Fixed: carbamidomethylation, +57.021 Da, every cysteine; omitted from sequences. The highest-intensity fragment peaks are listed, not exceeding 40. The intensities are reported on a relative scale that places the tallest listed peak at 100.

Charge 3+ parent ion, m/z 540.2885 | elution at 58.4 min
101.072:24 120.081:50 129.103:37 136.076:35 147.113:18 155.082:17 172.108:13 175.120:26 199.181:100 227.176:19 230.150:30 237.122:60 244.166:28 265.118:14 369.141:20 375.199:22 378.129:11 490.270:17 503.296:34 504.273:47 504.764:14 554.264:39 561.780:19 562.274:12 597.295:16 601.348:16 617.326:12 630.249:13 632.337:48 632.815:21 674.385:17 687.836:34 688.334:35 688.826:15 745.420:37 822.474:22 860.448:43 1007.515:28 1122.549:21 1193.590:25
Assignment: LIQAADFDIEKAER
Estimated probability: 0.99
Modified residues: none
Monoisotopic mass: 1617.8362 Da
Explained intensity: 55%
Backbone bonds with an ion: 11 of 13
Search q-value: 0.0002
Species: Clostridioides difficile
Precursor neutral mass: 1617.844 Da
Order not fixed by the main ion series: A12-E13
Explained peaks: {"Imm-Q": 101.072, "Imm-F": 120.081, "y1": 175.120, "a2": 199.181, "b2": 227.176, "y3": 375.199, "int. DFD": 378.129, "y4": 503.296, "y9++": 561.780, "y10++": 597.295, "y5": 632.337, "y11++": 632.815, "y12-H2O++": 687.836, "y12-NH3++": 688.334, "y6": 745.420, "y7": 860.448, "y8": 1007.515, "y9": 1122.549, "y10": 1193.590}

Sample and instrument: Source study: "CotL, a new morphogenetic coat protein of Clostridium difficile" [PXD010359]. The biological material was derived from Clostridioides difficile 630. Recorded for this sample: strain: 630; material: spores; extract: total spore proteins, urea 8 M. The peptides result from digestion with trypsin. The mass spectrometer used was Q Exactive HF, with HCD as the fragmentation method.